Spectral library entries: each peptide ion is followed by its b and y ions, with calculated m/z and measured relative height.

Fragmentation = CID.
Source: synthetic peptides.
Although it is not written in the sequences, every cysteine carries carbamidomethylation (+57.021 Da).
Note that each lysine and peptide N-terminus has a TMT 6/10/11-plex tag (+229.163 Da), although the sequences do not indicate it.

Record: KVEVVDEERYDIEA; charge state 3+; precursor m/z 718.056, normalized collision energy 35
<pre>
294.218|7 [b1^2+]
343.752|6 [b2^2+]
408.273|54 [b3^2+]
447.209|7 [y4]
457.807|22 [b4^2+]
507.342|17 [b5^2+]
564.855|100 [b6^2+]
570.246|4 [y9^2+]
587.428|9 [b1]
610.272|2 [y5]
619.780|4 [y10^2+]
629.376|63 [b7^2+]
669.315|9 [y11^2+]
686.497|39 [b2]
693.898|72 [b8^2+]
766.373|9 [y6]
771.948|4 [b9^2+]
815.539|6 [b3]
853.480|13 [b10^2+]
895.416|19 [y7]
910.993|33 [b11^2+]
914.608|2 [b4]
967.535|20 [b12^2+]
1013.676|4 [b5]
1024.458|22 [y8]
1032.057|7 [b13^2+]
1139.485|9 [y9]
1238.554|9 [y10]
1337.622|6 [y11]
1466.665|2 [y12]
1565.733|2 [y13]
</pre>

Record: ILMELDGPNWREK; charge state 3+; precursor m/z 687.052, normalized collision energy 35
<pre>
343.254|2 [b1]
376.276|3 [y1]
456.338|2 [b2]
505.318|2 [y2]
558.312|100 [y7^2+]
587.379|2 [b3]
716.421|4 [b4]
802.409|1 [y11^2+]
829.505|2 [b5]
858.951|6 [y12^2+]
944.532|29 [b6]
961.542|1 [y5]
1115.616|1 [y7]
</pre>

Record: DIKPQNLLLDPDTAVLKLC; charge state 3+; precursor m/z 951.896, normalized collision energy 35
<pre>
345.197|1 [b1]
408.273|2 [b3^2+]
577.850|6 [b6^2+]
634.392|13 [b7^2+]
649.390|4 [y3]
690.934|34 [b8^2+]
747.476|13 [b9^2+]
762.474|8 [y4]
804.990|100 [b10^2+]
815.539|5 [b3]
861.543|5 [y5]
911.030|4 [b12^2+]
932.580|2 [y6]
961.554|1 [b13^2+]
997.072|4 [b14^2+]
1033.628|7 [y7]
1046.606|6 [b15^2+]
1103.148|3 [b16^2+]
1148.655|2 [y8]
1154.693|1 [b6]
1245.707|40 [y9]
1255.245|2 [y18^2+]
1267.777|1 [b7]
1360.734|10 [y10]
1380.861|2 [b8]
1473.818|5 [y11]
1493.946|2 [b9]
1586.902|1 [y12]
1608.973|4 [b10]
</pre>

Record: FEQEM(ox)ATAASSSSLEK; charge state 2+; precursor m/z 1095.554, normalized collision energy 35
<pre>
376.276|67 [y1]
506.281|33 [b2]
634.340|33 [b3]
763.382|100 [b4]
792.466|33 [y5]
879.498|67 [y6]
966.531|100 [y7]
981.455|33 [b6]
1037.568|100 [y8]
1108.605|67 [y9]
1153.540|33 [b8]
1209.652|67 [y10]
1224.577|33 [b9]
1280.690|67 [y11]
</pre>

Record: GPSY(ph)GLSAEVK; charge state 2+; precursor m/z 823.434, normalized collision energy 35
<pre>
287.192|29 [b1]
376.276|100 [y1]
384.244|4 [b2]
471.276|6 [b3]
475.344|85 [y2]
588.299|3 [y8^2+]
604.387|24 [y3]
631.815|4 [y9^2+]
675.424|43 [y4]
680.342|23 [y10^2+]
714.306|10 [b4]
762.456|46 [y5]
771.328|13 [b5]
875.540|12 [y6]
884.412|42 [b6]
932.561|41 [y7]
971.444|7 [b7]
1042.481|12 [b8]
1171.523|80 [b9]
1175.591|8 [y8]
1262.623|10 [y9]
1270.592|68 [b10]
1359.676|36 [y10]
</pre>

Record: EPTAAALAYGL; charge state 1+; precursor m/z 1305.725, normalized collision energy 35
<pre>
557.313|5 [b3]
628.350|15 [b4]
699.387|33 [b5]
770.425|54 [b6]
883.509|77 [b7]
947.520|12 [y10]
954.546|100 [b8]
1117.609|89 [b9]
1174.631|33 [b10]
</pre>

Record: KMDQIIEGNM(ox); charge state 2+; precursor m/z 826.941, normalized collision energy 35
<pre>
280.096|1 [y2]
337.118|2 [y3]
466.160|3 [y4]
537.823|15 [b5^2+]
579.244|4 [y5]
587.428|8 [b1]
594.365|23 [b6^2+]
658.886|70 [b7^2+]
687.397|19 [b8^2+]
692.328|2 [y6]
718.469|4 [b2]
744.418|100 [b9^2+]
833.496|23 [b3]
961.554|6 [b4]
1074.638|13 [b5]
1187.722|25 [b6]
1316.765|12 [b7]
1373.786|2 [b8]
1487.829|1 [b9]
</pre>

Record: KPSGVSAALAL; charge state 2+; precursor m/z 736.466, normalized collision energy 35
<pre>
464.305|3 [b5^2+]
507.821|7 [b6^2+]
543.340|25 [b7^2+]
578.858|97 [b8^2+]
587.428|9 [b1]
635.400|100 [b9^2+]
670.919|92 [b10^2+]
885.504|3 [y10]
927.603|3 [b5]
1014.635|1 [b6]
1085.672|2 [b7]
1156.709|4 [b8]
</pre>

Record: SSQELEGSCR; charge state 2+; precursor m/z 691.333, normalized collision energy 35
<pre>
317.202|6 [b1]
335.150|5 [y2]
361.169|2 [y6^2+]
404.234|11 [b2]
422.182|2 [y3]
479.203|67 [y4]
532.293|26 [b3]
533.235|3 [y9^2+]
608.246|14 [y5]
661.335|68 [b4]
721.330|40 [y6]
774.419|33 [b5]
850.372|11 [y7]
903.462|100 [b6]
960.484|23 [b7]
978.431|12 [y8]
1047.516|16 [b8]
1065.463|20 [y9]
1207.546|18 [b9]
</pre>